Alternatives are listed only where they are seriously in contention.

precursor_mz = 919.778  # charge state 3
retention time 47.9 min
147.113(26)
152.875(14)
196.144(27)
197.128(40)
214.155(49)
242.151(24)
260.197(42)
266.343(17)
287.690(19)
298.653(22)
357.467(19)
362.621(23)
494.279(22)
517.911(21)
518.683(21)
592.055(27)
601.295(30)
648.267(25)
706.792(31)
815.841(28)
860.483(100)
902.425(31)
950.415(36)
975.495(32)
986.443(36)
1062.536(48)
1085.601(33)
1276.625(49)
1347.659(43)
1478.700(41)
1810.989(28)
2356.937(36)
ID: QISDSKGDTAYLMADVSDVRTEDIK (prob. 90%)
Modified residues: none
Chemical formula: C115H189N31O45S
Calculated monoisotopic mass: 2756.3175 Da
Bonds covered: 9 of 24
Protein match: 2-oxoglutarate reductase (MMYC01_200719, A0A175WFT1)
Protein positions: 427-451
Measured neutral mass: 2756.312 Da
Peak identities: y1 at 147.11 | y2 at 260.20 | y7 at 860.48 | y8 at 975.50 | y9 at 1062.54 | y11 at 1276.63 | y12 at 1347.66 | y13 at 1478.70 | b2 at 242.15 | b10-NH3 at 986.44 | a2 at 214.16

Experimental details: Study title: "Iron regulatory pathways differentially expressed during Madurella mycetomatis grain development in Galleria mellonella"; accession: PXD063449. The sample was obtained from Madurella mycetomatis. The sample: strain: MM55; material: mycelia; treatment: iron limitation; time: 7 days; medium: iron-deplete yeast nitrogen base with glucose and glutamine, pH 6.5; extract: SDS lysate, FASP tryptic digest. Cleaved with trypsin. Setup: Q Exactive, HCD.